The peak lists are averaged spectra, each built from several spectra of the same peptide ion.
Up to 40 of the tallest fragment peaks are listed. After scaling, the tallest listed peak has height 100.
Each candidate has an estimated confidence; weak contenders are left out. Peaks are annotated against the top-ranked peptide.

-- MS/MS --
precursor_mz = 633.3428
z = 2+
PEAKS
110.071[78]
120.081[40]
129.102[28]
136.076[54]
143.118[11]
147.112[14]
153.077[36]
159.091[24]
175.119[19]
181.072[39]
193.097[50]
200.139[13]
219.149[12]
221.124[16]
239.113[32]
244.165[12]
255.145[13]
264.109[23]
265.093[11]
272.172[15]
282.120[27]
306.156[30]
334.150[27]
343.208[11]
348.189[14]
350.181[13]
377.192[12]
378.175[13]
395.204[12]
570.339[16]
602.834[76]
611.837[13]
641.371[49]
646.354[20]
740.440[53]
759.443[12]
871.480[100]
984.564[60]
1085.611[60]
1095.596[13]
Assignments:
- 175.119: y1
- 272.172: y2
- 343.208: y3
- 570.339: y5
- 641.371: y6
- 740.440: y7
- 871.480: y8
- 984.564: y9
- 1085.611: y10
- 181.072: b1
- 282.120: b2
- 395.204: b3
- 255.145: y2-NH3
- 264.109: b2-H2O
- 377.192: b3-H2O
- 153.077: a1
- 110.071: H immonium
Sequence: (+43.01)-HTIMVANLAPR
Reliability: 0.99
Could also be: none in contention
Modified residues: carbamylation on the N-terminus
Backbone bonds with an ion: 9 of 10
Protein match: Methionine--tRNA ligase (metG, P00959)
Protein's organism: Escherichia coli
Order not fixed by the main ion series: N7-L8

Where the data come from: The sample material stems from Escherichia coli. How were the ions fragmented? By HCD.